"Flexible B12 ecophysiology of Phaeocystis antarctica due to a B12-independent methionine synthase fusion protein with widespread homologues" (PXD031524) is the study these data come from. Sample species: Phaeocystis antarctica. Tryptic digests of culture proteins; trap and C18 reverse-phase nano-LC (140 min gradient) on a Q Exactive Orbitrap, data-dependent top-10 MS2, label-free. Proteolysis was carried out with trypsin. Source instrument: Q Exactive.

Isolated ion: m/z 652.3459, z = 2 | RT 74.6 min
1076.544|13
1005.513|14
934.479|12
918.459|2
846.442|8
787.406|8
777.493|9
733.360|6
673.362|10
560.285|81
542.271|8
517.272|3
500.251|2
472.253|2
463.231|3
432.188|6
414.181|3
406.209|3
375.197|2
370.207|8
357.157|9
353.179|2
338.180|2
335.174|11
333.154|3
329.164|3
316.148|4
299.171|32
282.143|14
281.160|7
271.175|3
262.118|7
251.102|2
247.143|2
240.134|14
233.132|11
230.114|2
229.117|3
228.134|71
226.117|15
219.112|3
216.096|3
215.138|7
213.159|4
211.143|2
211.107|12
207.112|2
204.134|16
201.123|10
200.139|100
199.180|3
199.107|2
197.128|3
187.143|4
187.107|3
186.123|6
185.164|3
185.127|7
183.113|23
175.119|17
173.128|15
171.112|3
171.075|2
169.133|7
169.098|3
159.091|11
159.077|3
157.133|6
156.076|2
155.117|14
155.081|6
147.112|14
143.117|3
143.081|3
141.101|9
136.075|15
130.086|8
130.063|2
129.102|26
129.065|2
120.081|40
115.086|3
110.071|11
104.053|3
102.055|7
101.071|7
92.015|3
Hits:
#1 NLAAFNLPGAMGK - 99%
Formula: C58H94N16O16S; Calculated monoisotopic mass: 1302.6754 Da; Error: +1.4 ppm; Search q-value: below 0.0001; Protein match: Uncharacterized protein (PANT1444_LOCUS3472, A0A7S0E3T2); Organism: Phaeocystis antarctica; Observed mass: 1302.677 Da
Fragment ions:
y1: 147.112
y2: 204.134
y3: 335.174
y4: 406.209
y5: 463.231
y6: 560.285
y7: 673.362
y8: 787.406
y9: 934.479
y10: 1005.513
y11: 1076.544
b2: 228.134
b3: 299.171
b4: 370.207
b5: 517.272
y1-H2O: 129.102
y1-NH3: 130.086
y2-H2O: 186.123
y2-NH3: 187.107
b2-NH3: 211.107
b3-H2O: 281.160
b3-NH3: 282.143
b4-NH3: 353.179
b5-NH3: 500.251
a2: 200.139
a3: 271.175
GA-CO internal: 101.071
AA-CO internal: 115.086
GA internal: 129.065
AA internal: 143.081
PG internal: 155.081
LA-CO internal: 157.133
LA internal: 185.127
LP internal: 211.143
AF internal: 219.112
PGA internal: 226.117
FN internal: 262.118
AFN internal: 333.154
PGAM internal: 357.157
PGAMG internal: 414.181
FNLP internal: 472.253
Imm-M: 104.053
Imm-F: 120.081